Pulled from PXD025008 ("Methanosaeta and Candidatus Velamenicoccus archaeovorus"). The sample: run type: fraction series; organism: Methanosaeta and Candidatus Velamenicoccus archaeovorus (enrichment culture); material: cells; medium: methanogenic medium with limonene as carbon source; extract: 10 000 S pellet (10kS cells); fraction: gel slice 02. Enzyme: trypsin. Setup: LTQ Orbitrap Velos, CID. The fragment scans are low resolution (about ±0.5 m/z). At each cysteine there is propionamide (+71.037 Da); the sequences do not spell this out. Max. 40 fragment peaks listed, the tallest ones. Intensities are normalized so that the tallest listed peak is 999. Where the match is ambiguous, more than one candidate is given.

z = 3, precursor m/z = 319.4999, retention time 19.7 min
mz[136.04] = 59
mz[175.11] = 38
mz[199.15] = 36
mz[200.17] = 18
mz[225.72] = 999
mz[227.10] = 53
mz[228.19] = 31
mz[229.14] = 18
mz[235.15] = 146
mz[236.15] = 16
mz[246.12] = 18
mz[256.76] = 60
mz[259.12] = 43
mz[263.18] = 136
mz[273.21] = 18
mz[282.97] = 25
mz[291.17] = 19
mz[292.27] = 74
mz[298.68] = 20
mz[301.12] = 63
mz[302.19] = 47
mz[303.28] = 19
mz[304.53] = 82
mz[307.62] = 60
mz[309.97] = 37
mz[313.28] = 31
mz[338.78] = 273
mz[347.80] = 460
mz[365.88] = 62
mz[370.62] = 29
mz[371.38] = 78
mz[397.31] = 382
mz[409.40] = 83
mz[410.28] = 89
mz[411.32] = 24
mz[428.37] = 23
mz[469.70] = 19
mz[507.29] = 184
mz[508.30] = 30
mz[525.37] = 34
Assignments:
175.11 y1
225.72 y3^2
347.80 y5^2
397.31 y6^2
263.18 b2
507.29 b4
338.78 y5-H2O^2
235.15 a2
508.30 b4 isotope
What it could be:
1. YVEDFKR, 0.99
Monoisotopic mass: 955.4763 Da | Bonds covered: 4 of 6 | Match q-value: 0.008 | Neutral mass: 955.478 Da | Residues the ladder does not order: E3-D4, F5-K6